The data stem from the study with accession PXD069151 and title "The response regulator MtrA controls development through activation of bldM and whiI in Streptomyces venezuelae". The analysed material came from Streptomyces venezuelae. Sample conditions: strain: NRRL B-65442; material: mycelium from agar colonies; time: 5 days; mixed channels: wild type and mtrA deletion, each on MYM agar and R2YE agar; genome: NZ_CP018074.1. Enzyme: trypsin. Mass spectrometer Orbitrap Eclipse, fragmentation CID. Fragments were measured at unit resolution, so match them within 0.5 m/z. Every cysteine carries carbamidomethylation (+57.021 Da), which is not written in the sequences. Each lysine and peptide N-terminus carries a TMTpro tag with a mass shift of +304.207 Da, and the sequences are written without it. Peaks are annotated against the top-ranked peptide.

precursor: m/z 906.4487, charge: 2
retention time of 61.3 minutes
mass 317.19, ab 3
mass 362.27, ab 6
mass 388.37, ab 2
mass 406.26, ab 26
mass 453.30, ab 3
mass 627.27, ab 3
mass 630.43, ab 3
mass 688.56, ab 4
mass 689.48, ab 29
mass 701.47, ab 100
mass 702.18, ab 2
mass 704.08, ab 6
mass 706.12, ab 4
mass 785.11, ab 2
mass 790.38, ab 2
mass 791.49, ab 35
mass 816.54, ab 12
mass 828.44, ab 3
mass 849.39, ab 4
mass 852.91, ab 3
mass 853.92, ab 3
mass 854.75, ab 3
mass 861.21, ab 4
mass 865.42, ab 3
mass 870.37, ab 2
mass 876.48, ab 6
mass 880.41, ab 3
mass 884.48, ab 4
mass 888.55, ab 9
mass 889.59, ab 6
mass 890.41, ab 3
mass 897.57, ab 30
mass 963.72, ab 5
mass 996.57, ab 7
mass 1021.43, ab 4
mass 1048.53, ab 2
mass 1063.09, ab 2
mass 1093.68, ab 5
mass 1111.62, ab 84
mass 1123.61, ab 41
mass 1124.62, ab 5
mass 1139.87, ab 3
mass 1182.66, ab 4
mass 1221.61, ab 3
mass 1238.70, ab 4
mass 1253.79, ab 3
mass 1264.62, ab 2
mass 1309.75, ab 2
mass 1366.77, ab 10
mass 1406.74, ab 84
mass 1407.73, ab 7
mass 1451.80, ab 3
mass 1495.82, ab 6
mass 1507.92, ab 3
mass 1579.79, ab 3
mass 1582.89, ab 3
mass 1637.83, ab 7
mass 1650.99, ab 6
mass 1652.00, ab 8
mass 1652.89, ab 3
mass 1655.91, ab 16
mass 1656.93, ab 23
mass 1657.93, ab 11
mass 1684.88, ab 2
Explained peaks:
  317.19 y3
  406.26 b1
  630.43 y6
  689.48 b4
  701.47 y7
  704.08 y13^2
  816.54 y8
  849.39 b5
  897.57 precursor-H2O^2
  963.72 y9
  996.57 b6
  1093.68 b7-H2O
  1111.62 b7
  1123.61 y10
  1124.62 y10 13C
  1182.66 b8
  1221.61 y11-NH3
  1238.70 y11
  1253.79 b9
  1309.75 y12
  1366.77 b10
  1406.74 y13
  1407.73 y13 13C
  1495.82 b11
  1637.83 b13
Possible identities:
* TPADCFDAALEAAR, probability 0.50
* TPADCFDAAIEAAR, probability 0.50
Leucine and isoleucine cannot be told apart here.
Precursor neutral mass: 1810.883 Da